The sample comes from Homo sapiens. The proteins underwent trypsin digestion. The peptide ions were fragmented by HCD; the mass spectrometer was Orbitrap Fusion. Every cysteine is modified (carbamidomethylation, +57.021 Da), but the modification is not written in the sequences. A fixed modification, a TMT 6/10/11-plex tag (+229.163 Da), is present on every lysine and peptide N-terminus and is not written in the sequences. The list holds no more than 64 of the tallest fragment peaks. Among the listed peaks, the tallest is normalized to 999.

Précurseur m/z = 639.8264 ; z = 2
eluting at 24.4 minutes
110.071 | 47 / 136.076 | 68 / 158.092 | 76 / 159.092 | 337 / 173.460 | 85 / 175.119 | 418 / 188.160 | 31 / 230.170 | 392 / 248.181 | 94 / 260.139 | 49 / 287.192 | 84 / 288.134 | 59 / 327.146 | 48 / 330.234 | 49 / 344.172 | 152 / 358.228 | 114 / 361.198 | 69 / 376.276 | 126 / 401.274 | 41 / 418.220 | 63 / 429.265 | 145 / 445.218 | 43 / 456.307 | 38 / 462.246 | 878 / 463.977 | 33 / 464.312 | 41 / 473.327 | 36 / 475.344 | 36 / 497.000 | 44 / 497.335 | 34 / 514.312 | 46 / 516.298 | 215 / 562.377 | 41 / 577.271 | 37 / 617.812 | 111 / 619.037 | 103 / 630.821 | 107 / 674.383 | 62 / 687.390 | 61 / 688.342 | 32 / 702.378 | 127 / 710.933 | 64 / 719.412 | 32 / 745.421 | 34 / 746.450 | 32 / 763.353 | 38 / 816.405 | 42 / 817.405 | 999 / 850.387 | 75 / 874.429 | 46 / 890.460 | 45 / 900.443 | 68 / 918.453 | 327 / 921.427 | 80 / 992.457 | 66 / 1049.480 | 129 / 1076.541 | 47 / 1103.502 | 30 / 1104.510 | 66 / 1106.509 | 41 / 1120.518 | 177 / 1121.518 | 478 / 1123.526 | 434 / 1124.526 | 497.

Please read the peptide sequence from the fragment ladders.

Precursor (2+) at m/z 639.8264: neutral mass 1277.638 Da.

Take water plus a proton (19.018) as the start and read the y series from the C-terminus:
y1 175.119: +156.101 = R
y2 361.198: +186.079 = W
y3 462.246: +101.048 = T
y4 577.271: +115.025 = D
y5 763.353: +186.082 = W
y6 850.387: +87.034 = S
y7 921.427: +71.040 = A
y8 992.457: +71.030 = A
Beyond the last y ion, up to the whole peptide (MH+): 286.19 = G with the terminal +229.16

b fragments, read from the N-terminus, starting with one proton (1.007):
b1 287.192: +286.185 = G with the terminal +229.16
b2 358.228: +71.036 = A
b3 429.265: +71.037 = A
b4 516.298: +87.033 = S
b5 702.378: +186.080 = W
b6 817.405: +115.027 = D
b7 918.453: +101.048 = T
Subtract the last b ion from the whole peptide (MH+, less water): 342.18 = a gap that fits R + W (order open)

Match: GAASWDTWR, calculated mass 1277.636 Da.

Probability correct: 99%
Fragment annotation: {"817.405": "b6", "462.246": "y3", "175.119": "y1", "230.170": "cleaved tag", "159.092": "imm(W)", "918.453": "b7", "516.298": "b4", "344.172": "y2-NH3", "429.265": "b3", "702.378": "b5", "358.228": "b2", "630.821": "prec-H2O++", "287.192": "b1", "921.427": "y7", "158.092": "y1-NH3", "850.387": "y6", "361.198": "y2", "900.443": "b7-H2O", "992.457": "y8", "674.383": "a5", "288.134": "internal TW", "260.139": "internal TW-CO", "330.234": "a2", "890.460": "a7", "445.218": "y3-NH3", "401.274": "a3", "763.353": "y5", "577.271": "y4"}